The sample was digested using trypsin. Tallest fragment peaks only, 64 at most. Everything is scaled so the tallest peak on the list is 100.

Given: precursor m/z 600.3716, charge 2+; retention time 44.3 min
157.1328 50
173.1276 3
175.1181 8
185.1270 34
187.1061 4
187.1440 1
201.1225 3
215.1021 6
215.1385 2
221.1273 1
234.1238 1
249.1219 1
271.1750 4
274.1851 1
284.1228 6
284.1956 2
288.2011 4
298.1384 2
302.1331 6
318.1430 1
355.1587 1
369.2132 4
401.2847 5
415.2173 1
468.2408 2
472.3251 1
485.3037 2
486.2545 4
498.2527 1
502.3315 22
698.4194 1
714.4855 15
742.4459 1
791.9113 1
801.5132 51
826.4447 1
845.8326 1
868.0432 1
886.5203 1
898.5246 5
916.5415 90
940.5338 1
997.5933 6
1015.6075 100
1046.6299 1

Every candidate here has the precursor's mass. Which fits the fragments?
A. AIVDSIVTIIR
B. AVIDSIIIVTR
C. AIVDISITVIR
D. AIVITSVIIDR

AIVDSIVTIIR, labeled A. Tally of matched b and y ions: 11 for A, 6 for B, 7 for C and 5 for D.

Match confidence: 99%
Peak annotations: 175.12 y1 +R, 288.20 y2 +I, 401.28 y3 +I, 502.33 y4 +T, 714.49 y6 +IV, 801.51 y7 +S, 916.54 y8 +D, 1015.61 y9 +V, 185.13 b2 +AI, 284.20 b3 +V, 486.25 b5 +DS, 271.18 y2-NH3, 485.30 y4-NH3, 898.52 y8-H2O, 997.59 y9-H2O, 468.24 b5-H2O, 157.13 a2, 173.13 internal SI-CO, 187.11 internal VD-CO, 187.14 internal TI-CO, 201.12 internal SI, 215.10 internal VD, 215.14 internal TI, 284.12 internal VDS-H2O, 302.13 internal VDS, 415.22 internal IVDS